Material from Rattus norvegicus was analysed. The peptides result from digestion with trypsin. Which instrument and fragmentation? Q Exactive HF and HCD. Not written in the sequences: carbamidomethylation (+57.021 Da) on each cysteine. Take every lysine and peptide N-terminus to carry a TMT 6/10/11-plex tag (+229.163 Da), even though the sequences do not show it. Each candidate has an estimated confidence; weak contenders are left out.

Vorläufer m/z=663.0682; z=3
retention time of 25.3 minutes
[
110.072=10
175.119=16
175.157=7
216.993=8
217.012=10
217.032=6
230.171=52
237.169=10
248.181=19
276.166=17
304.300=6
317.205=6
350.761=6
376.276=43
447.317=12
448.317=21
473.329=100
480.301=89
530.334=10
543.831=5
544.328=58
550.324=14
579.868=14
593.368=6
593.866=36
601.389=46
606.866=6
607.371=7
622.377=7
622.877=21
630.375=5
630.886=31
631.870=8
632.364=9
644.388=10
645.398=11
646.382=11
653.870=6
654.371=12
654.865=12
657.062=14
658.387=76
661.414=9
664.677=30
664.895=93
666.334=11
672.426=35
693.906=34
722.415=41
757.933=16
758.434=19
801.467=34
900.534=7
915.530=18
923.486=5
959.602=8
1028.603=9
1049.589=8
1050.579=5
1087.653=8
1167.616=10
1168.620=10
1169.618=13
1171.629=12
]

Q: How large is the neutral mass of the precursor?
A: The m/z less the proton mass (1.00728), all multiplied by 3, is 1986.183 Da.

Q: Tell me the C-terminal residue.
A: The residue is lysine (K).

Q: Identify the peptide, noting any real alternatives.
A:
- KLSGDQVEAGAPK: 99%

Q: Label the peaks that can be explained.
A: cleaved tag = 230.171, y(2)²⁺ = 237.169, b(2)²⁺ = 350.761, y(1) = 376.276, y(2) = 473.329, b(5)²⁺ = 480.301, b(6)²⁺ = 544.328, b(7)²⁺ = 593.866, y(4) = 601.389, precursor-H2O³⁺ = 657.062, b(8)²⁺ = 658.387, y(5) = 672.426, b(9)²⁺ = 693.906, b(10)²⁺ = 722.415, b(11)²⁺ = 757.933, b(11)²⁺ M+1 = 758.434, y(6) = 801.467, y(7) = 900.534, b(5) = 959.602, y(8) = 1028.603, b(6) = 1087.653

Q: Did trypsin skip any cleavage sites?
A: missed=1; after K1.

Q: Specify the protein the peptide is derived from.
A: Treacher Collins Franceschetti syndrome 1, homolog (Predicted), isoform CRA_a (Tcof1_predicted, A6IXE0), residues 1226 to 1238; the same sequence is also encoded elsewhere (other genes: 1).